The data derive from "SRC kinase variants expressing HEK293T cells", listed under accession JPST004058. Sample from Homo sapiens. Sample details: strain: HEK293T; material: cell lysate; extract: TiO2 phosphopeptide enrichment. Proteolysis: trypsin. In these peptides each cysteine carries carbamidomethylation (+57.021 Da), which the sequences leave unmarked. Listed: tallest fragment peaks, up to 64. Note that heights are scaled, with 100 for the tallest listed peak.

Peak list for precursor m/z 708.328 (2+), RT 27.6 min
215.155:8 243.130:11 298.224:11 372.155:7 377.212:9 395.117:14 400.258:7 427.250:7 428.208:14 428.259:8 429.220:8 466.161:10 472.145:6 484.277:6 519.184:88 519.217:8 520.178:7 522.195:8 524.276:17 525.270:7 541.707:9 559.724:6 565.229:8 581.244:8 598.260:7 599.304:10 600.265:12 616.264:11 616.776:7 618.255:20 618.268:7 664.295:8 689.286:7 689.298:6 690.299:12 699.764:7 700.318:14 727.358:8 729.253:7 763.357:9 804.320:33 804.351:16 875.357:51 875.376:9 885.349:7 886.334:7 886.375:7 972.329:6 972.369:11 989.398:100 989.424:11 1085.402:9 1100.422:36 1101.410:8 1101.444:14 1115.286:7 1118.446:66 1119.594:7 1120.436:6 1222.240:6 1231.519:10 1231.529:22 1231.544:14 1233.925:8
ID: ALIENADAVY[Phospho]EK, probability 99%
Modifications: phosphorylation on Y10; Explained intensity: 55%; Backbone bonds with an ion: 8 of 11; Protein's organism: Homo sapiens; Observed mass: 1414.641 Da
Marked peaks: 427.250 (b4); 472.145 (int VY[Phospho]E); 519.184 (y3); 524.276 (b5-NH3); 559.724 (y9++); 616.264 (y10++); 618.255 (y4); 664.295 (y11-NH3++); 689.286 (y5); 727.358 (b7); 804.320 (y6); 875.357 (y7); 972.369 (y8-NH3); 989.398 (y8); 1100.422 (y9-H2O); 1101.410 (y9-NH3); 1118.446 (y9); 1231.529 (y10)